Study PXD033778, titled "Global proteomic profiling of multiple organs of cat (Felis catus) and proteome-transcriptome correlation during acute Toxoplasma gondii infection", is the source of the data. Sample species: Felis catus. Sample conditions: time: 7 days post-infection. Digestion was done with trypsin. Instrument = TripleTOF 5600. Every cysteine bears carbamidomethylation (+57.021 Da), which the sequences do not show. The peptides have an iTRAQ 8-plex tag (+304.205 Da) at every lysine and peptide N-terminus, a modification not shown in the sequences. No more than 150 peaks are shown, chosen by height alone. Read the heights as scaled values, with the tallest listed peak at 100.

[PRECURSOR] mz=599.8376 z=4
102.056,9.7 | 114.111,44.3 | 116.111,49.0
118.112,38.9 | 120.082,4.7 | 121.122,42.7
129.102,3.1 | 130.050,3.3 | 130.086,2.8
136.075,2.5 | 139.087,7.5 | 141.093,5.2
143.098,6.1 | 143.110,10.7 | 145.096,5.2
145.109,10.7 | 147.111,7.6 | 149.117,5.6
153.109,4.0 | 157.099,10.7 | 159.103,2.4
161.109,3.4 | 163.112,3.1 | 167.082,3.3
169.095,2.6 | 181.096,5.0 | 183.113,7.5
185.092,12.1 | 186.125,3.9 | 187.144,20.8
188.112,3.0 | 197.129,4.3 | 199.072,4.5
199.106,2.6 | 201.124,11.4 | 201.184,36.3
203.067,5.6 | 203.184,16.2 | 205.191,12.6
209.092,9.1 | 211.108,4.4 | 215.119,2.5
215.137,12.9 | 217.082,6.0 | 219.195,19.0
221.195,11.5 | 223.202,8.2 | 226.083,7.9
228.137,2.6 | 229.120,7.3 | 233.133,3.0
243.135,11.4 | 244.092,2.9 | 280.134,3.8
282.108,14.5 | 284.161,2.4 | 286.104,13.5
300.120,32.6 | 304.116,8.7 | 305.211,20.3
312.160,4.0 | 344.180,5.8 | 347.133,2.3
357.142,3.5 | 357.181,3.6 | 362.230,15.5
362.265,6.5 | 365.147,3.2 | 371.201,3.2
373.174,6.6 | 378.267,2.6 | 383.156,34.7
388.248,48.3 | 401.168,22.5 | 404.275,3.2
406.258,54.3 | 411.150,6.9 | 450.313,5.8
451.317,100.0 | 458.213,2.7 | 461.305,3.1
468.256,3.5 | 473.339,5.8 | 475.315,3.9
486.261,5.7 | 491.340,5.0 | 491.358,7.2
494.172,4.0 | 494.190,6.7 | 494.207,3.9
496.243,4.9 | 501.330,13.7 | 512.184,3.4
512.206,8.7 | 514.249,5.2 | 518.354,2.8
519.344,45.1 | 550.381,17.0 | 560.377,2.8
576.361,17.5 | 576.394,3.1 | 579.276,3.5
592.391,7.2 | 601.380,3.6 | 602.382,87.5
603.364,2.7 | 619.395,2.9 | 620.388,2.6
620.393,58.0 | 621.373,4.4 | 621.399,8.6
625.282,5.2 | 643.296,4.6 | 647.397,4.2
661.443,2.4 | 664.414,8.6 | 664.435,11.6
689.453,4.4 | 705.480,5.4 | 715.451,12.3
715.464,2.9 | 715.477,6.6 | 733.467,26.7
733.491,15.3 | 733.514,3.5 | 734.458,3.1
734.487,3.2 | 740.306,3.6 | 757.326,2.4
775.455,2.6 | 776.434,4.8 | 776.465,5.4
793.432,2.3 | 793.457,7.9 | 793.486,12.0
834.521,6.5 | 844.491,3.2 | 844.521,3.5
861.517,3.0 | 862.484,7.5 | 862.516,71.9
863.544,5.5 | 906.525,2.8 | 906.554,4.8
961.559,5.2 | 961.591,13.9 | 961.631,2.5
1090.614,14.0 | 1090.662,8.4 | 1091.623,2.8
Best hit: TITLEVEPSDTIENVK
Estimated confidence: 99%
PTMs: only the fixed ones
Precursor error: -3.9 ppm
Cleavages seen: 12 of 15
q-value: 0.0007
Neutral mass: 2395.321 Da
Stretches of unproven order: P8-T11
Fragment ions:
- 451.317: y1
- 550.381: y2
- 664.435: y3
- 793.486: y4
- 906.554: y5
- 406.258: b1
- 519.344: b2
- 620.393: b3
- 733.467: b4
- 862.516: b5
- 961.591: b6
- 1090.614: b7
- 647.397: y3-NH3
- 775.455: y4-H2O
- 776.434: y4-NH3
- 501.330: b2-H2O
- 602.382: b3-H2O
- 715.477: b4-H2O
- 844.521: b5-H2O
- 378.267: a1
- 491.358: a2
- 592.391: a3
- 705.480: a4
- 834.521: a5
- 167.082: internal PS-H2O
- 185.092: internal PS
- 187.144: internal IT-CO
- 197.129: internal IT-H2O
- 199.072: internal DT-H2O
- 201.124: internal EV-CO
- 203.067: internal SD
- 211.108: internal EV-H2O
- 215.137: internal IT
- 217.082: internal DT
- 226.083: internal EN-H2O
- 229.120: internal EV
- 243.135: internal LE
- 244.092: internal EN
- 282.108: internal PSD-H2O
- 300.120: internal PSD
- 344.180: internal TLE
- 401.168: internal PSDT
- 514.249: internal PSDTI
- 643.296: internal PSDTIE
- 102.056: immonium E
- 305.211: intact tag
- 114.111: reporter ion
- 116.111: reporter ion
- 118.112: reporter ion
- 121.122: reporter ion
- 621.399: b3+i
- 1091.623: b7+i